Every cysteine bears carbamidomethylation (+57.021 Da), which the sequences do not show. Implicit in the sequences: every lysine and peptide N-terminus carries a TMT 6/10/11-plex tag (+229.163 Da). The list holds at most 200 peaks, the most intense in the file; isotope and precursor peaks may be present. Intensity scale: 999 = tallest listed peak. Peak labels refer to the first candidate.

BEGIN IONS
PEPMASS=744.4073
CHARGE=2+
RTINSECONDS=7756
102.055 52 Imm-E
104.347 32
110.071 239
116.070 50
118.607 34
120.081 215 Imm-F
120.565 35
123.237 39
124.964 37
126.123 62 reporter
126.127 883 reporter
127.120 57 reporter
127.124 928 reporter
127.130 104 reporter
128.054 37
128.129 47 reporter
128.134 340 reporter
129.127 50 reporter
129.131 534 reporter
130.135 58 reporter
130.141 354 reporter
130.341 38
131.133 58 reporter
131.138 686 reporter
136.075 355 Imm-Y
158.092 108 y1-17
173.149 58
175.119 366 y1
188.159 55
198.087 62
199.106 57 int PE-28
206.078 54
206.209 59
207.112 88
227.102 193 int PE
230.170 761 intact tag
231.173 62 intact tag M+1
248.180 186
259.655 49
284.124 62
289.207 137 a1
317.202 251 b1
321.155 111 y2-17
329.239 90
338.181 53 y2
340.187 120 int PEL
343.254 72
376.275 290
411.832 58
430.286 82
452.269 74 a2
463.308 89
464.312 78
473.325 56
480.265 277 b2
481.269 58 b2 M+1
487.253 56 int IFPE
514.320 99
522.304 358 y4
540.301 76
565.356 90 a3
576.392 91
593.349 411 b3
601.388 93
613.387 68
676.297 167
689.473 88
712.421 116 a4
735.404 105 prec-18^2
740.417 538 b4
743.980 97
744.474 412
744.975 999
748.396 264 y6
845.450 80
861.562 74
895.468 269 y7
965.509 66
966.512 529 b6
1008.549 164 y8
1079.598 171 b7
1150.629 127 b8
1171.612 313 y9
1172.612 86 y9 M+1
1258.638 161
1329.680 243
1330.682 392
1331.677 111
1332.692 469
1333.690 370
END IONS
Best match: SYIFPELAYR
Match confidence: confident, 99%
Modifications: only the fixed ones
Chemical formula: C69[13C]4H107N14[15N]O18
Bonds covered: 8 of 9
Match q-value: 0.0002
Protein match: Phenylalanine--tRNA ligase beta subunit (FARSB, A0ABI7ZA70)

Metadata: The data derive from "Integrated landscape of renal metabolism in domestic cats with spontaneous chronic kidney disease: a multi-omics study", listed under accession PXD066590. The sample analysed here came from Felis catus. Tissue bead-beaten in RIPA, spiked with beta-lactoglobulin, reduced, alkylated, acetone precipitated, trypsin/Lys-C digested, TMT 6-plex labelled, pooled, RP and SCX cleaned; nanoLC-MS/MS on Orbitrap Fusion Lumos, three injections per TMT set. The sample: material: kidney medulla. The digesting enzyme was trypsin. The mass spectrometer was Orbitrap Fusion Lumos.